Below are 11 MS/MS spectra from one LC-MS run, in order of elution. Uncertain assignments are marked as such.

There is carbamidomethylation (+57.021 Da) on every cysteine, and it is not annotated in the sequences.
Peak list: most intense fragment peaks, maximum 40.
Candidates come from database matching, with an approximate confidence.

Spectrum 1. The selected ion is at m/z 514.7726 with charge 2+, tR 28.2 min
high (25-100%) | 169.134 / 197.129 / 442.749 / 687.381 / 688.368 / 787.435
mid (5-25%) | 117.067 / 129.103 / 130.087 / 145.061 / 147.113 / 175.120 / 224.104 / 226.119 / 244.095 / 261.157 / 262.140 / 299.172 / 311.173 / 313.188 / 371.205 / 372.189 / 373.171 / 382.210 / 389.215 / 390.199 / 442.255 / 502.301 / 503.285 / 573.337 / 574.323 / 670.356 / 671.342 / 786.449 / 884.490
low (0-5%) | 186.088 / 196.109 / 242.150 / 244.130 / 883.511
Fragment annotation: {"147.113": "y1", "261.157": "y2", "389.215": "y3", "502.301": "y4", "573.337": "y5", "688.368": "y6", "787.435": "y7", "884.490": "y8", "442.749": "y8++", "145.061": "b2", "129.103": "y1-H2O", "130.087": "y1-NH3", "244.130": "y2-NH3", "371.205": "y3-H2O", "372.189": "y3-NH3", "671.342": "y6-NH3", "224.104": "b3-H2O", "117.067": "a2", "169.134": "internal PV-CO", "197.129": "internal PV", "242.150": "internal LQ", "313.188": "internal ALQ"}
Call: GSPVN(deam)ALQNK (confidence 50%) / GSPVNALQ(deam)NK (confidence 25%) / GSPVNALQN(deam)K (confidence 25%)

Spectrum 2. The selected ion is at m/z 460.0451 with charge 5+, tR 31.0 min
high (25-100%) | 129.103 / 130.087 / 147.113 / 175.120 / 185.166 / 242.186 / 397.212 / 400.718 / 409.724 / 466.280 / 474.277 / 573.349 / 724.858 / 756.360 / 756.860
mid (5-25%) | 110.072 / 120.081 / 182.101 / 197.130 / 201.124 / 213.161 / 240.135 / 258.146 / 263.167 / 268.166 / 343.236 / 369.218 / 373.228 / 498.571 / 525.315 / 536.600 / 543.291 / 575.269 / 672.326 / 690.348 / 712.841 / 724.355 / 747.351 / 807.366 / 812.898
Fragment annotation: {"147.113": "y1", "409.724": "y6++", "712.841": "y11++", "756.360": "y12++", "812.898": "y13++", "242.186": "b2", "343.236": "b3", "474.277": "b4", "573.349": "b5", "129.103": "y1-H2O", "130.087": "y1-NH3", "258.146": "y2-H2O", "400.718": "y6-H2O++", "724.355": "y12-CH4SO++", "747.351": "y12-H2O++", "185.166": "internal VL-CO", "201.124": "internal LS", "213.161": "internal VL", "543.291": "internal EREK", "724.858": "y12-CH4SO++ 13C", "756.860": "y12++ 13C"}
Call: KLTMVVLSSEKM(ox)DEREKEK (confidence 99%)

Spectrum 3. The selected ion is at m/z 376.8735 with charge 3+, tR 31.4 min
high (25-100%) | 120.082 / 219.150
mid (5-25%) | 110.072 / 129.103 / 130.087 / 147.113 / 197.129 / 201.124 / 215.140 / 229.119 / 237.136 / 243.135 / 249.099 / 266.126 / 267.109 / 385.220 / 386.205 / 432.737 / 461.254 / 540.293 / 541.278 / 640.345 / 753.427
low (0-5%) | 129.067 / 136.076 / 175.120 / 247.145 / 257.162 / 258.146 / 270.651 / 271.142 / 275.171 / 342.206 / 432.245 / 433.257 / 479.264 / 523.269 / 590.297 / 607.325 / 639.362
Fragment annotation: {"147.113": "y1", "275.171": "y2", "541.278": "y4", "271.142": "y4++", "640.345": "y5", "753.427": "y6", "247.145": "b2", "129.103": "y1-H2O", "130.087": "y1-NH3", "257.162": "y2-H2O", "258.146": "y2-NH3", "386.205": "y3-H2O", "432.737": "y7-H2O++", "219.150": "a2", "201.124": "internal VE-CO", "215.140": "internal EL-CO", "229.119": "internal VE", "237.136": "internal VH", "243.135": "internal EL", "267.109": "internal HQ(deam)", "342.206": "internal VEL", "479.264": "internal ELVH", "110.072": "imm(H)", "120.082": "imm(F)"}
Call: FVELVHQ(deam)QK (confidence 98%)

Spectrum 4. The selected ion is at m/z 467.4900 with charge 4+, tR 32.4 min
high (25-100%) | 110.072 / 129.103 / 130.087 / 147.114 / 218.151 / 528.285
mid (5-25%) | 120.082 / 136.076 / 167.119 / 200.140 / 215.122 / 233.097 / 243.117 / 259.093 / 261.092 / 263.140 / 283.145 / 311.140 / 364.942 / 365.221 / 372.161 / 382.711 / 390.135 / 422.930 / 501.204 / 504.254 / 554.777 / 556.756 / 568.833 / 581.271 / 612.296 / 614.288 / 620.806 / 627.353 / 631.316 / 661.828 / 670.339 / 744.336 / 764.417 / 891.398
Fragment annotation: {"147.114": "y1", "218.151": "y2", "365.221": "y3", "528.285": "y4", "627.353": "y5", "764.417": "y6", "382.711": "y6++", "504.254": "y9++", "554.777": "y10++", "631.316": "b5", "620.806": "b11++", "670.339": "b12++", "129.103": "y1-H2O", "130.087": "y1-NH3", "200.140": "y2-H2O", "243.117": "b2-NH3", "372.161": "b3-NH3", "501.204": "b4-NH3", "614.288": "b5-NH3", "612.296": "b11-NH3++", "661.828": "b12-NH3++", "233.097": "internal ME-CO", "259.093": "internal EE", "261.092": "internal ME", "263.140": "internal VY", "283.145": "internal YF-CO", "311.140": "internal YF", "390.135": "internal MEE", "110.072": "imm(H)", "120.082": "imm(F)", "136.076": "imm(Y)"}
Call: KMEELKTGGEHVYFAK (confidence 90%)

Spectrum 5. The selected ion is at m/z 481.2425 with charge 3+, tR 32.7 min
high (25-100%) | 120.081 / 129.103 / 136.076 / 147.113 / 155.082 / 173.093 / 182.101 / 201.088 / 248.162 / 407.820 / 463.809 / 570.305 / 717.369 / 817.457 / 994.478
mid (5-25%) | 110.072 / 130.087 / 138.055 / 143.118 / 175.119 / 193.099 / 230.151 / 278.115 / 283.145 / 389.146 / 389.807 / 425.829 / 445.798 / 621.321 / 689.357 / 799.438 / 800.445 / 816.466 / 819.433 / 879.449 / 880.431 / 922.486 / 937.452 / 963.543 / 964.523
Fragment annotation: {"147.113": "y1", "248.162": "y2", "817.457": "y7", "964.523": "y8", "621.321": "y11++", "201.088": "b2", "129.103": "y1-H2O", "130.087": "y1-NH3", "230.151": "y2-H2O", "173.093": "a2", "278.115": "internal GGY", "120.081": "imm(F)", "136.076": "imm(Y)"}
Call: AEGGYFGQIRN(deam)TK (confidence 80%) / AEGGYFGQ(deam)IRNTK (confidence 10%)

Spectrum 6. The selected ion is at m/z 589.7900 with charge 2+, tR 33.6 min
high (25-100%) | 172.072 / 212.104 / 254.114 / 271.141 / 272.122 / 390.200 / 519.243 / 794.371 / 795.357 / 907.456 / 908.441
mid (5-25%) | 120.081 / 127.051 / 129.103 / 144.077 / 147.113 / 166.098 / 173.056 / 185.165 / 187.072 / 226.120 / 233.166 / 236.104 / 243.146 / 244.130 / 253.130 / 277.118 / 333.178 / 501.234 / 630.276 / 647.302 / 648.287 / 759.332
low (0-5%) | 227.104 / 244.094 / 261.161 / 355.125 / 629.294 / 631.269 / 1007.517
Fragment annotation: {"147.113": "y1", "333.178": "y3", "390.200": "y4", "519.243": "y5", "648.287": "y6", "795.357": "y7", "908.441": "y8", "1007.517": "y9", "172.072": "b2", "271.141": "b3", "129.103": "y1-H2O", "501.234": "y5-H2O", "630.276": "y6-H2O", "253.130": "b3-H2O", "254.114": "b3-NH3", "144.077": "a2", "243.146": "a3", "187.072": "internal EG", "233.166": "internal IF-CO", "244.094": "internal EGG", "261.161": "internal IF", "277.118": "internal FQ(deam)", "120.081": "imm(F)"}
Call: NGVIFQ(deam)EGGEK (confidence 95%)

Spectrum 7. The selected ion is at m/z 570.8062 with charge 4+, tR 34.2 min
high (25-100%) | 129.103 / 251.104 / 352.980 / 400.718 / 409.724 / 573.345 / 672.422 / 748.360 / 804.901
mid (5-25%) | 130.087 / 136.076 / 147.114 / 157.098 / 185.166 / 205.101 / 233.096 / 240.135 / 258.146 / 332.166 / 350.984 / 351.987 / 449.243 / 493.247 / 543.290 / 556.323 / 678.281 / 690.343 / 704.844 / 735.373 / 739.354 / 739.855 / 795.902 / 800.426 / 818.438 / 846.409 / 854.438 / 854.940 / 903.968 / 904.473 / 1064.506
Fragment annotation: {"147.114": "y1", "818.438": "y6", "409.724": "y6++", "1064.506": "y8", "704.844": "y11++", "748.360": "y12++", "804.901": "y13++", "854.438": "y14++", "903.968": "y15++", "573.345": "b5", "129.103": "y1-H2O", "130.087": "y1-NH3", "258.146": "y2-H2O", "800.426": "y6-H2O", "400.718": "y6-H2O++", "739.354": "y12-H2O++", "795.902": "y13-H2O++", "556.323": "b5-NH3", "205.101": "internal TM-CO", "233.096": "internal TM", "332.166": "internal TMV", "543.290": "internal EREK", "739.855": "y12-H2O++ 13C", "854.940": "y14++ 13C", "904.473": "y15++ 13C"}
Call: KLTMVVLSSEKMDEREKEK (confidence 90%)

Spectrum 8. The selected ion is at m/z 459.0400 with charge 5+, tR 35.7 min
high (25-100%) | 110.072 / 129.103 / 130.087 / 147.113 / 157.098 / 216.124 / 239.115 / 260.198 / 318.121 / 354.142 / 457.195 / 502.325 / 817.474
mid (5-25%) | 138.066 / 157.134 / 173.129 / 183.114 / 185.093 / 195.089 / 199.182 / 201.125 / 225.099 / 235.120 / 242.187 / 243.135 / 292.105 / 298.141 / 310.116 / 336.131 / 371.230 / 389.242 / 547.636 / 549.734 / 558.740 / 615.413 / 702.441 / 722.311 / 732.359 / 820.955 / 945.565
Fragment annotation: {"147.113": "y1", "260.198": "y2", "389.242": "y3", "502.325": "y4", "615.413": "y5", "702.441": "y6", "817.474": "y7", "945.565": "y8", "820.955": "y15++", "547.636": "y15+++", "129.103": "y1-H2O", "130.087": "y1-NH3", "242.187": "y2-H2O", "371.230": "y3-H2O", "201.125": "a2", "157.098": "internal PS-CO", "185.093": "internal PS", "225.099": "internal SH", "235.120": "internal HP", "239.115": "internal TH", "243.135": "internal IE", "336.131": "internal DTH-H2O", "354.142": "internal DTH", "110.072": "imm(H)"}
Call: IDTHPSPSHSSTVKDSLIELK (confidence 90%)

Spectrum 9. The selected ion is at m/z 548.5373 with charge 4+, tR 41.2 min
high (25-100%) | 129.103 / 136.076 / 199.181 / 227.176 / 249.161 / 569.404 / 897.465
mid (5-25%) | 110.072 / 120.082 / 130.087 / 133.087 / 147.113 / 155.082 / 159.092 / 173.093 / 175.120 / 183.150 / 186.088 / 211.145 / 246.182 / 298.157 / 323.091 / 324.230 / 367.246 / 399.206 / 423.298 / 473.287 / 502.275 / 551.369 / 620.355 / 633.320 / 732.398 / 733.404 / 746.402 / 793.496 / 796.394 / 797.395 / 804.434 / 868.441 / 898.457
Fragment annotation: {"147.113": "y1", "246.182": "y2", "569.404": "y5", "793.496": "y7", "129.103": "y1-H2O", "130.087": "y1-NH3", "249.161": "a2", "324.230": "internal PLL", "423.298": "internal PLLV", "110.072": "imm(H)", "136.076": "imm(Y)", "159.092": "imm(W)"}
Call: LYGQWKN(deam)ETYNSHPLLVK (confidence 20%) / LYGQ(deam)WKNETYNSHPLLVK (confidence 20%) / LYGQWKNETYN(deam)SHPLLVK (confidence 20%)

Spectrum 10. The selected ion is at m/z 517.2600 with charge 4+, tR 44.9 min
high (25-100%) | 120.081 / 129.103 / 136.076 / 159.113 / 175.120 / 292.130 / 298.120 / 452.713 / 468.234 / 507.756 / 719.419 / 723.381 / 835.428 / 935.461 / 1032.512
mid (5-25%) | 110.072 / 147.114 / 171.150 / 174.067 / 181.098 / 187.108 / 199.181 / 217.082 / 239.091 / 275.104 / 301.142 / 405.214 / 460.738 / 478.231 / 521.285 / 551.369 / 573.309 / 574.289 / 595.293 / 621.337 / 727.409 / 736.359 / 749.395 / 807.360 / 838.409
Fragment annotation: {"147.114": "y1", "723.381": "y6", "838.409": "y7", "935.461": "y8", "468.234": "y8++", "1032.512": "y9", "187.108": "b2", "478.231": "b4", "129.103": "y1-H2O", "507.756": "y9-H2O++", "573.309": "b5-H2O", "574.289": "b5-NH3", "159.113": "a2", "217.082": "internal SE", "292.130": "internal YQ", "405.214": "internal YQL", "120.081": "imm(F)", "136.076": "imm(Y)"}
Call: SVYQLLSENPPDGERFSK (confidence 90%)

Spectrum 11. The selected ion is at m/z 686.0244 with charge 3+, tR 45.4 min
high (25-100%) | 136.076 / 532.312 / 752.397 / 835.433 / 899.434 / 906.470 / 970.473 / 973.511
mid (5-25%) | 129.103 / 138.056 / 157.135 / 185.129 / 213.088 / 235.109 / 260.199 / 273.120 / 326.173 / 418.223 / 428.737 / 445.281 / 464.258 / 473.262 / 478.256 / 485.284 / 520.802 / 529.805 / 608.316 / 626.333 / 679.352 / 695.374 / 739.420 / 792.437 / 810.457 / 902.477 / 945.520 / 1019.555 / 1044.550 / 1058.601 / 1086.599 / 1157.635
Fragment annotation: {"260.199": "y2", "445.281": "y4", "532.312": "y5", "695.374": "y6", "752.397": "y7", "899.434": "y8", "970.473": "y9", "626.333": "b5", "739.420": "b6", "902.477": "b7", "973.511": "b8", "1086.599": "b9", "1157.635": "b10", "129.103": "y1-H2O", "835.433": "y8-CH4SO", "906.470": "y9-CH4SO", "1019.555": "y10-CH4SO", "608.316": "b5-H2O", "478.256": "b8-H2O++", "945.520": "a8", "1058.601": "a9", "157.135": "internal AL-CO", "185.129": "internal AL", "213.088": "internal PD", "235.109": "internal YA", "273.120": "internal SGQ", "326.173": "internal PDL", "136.076": "imm(Y)"}
Call: EKRPDLYALAM(ox)GYSGQLK (confidence 99%)

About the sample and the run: Sample species: Homo sapiens. Protease used: trypsin. Tandem mass spectra were obtained by HCD.